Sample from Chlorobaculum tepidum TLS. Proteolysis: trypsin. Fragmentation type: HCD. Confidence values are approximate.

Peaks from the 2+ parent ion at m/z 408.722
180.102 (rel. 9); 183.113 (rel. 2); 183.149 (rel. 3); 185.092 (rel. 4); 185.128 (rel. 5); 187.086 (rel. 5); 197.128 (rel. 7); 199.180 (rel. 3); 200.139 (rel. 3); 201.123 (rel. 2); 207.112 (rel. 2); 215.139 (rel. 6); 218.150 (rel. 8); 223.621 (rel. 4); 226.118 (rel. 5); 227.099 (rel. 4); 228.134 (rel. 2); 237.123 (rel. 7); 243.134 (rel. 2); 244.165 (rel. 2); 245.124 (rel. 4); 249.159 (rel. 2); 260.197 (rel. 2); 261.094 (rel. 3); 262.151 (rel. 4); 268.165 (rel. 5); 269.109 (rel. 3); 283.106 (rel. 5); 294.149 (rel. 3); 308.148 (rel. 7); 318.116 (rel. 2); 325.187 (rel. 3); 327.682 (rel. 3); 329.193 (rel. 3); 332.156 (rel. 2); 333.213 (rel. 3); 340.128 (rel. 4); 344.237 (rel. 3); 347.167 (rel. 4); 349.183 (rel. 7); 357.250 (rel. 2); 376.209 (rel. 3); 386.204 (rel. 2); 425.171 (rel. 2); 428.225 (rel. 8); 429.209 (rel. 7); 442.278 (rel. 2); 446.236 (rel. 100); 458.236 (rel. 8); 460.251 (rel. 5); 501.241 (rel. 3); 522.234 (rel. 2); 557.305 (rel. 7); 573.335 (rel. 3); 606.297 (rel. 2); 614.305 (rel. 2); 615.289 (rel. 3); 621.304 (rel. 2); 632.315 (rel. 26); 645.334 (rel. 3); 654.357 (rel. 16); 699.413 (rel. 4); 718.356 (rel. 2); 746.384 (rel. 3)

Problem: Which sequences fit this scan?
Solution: ALWPSSR
Probability correct: 99%
Competing matches: nothing close

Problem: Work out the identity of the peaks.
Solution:
185.09  internal PS
185.13  b2
223.62  y4 2+
245.12  y2-NH3
262.15  y2
308.15  y5-NH3 2+
332.16  y3-NH3
349.18  y3
428.23  y4-H2O
429.21  y4-NH3
446.24  y4
614.31  y5-H2O
615.29  y5-NH3
632.32  y5

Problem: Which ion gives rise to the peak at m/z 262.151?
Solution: The signal at m/z 262.151 corresponds to y2, namely the last 2 residues (SR), charge 1+.

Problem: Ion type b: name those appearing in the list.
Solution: b2.

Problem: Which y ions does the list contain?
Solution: y2, y3, y4 and y5.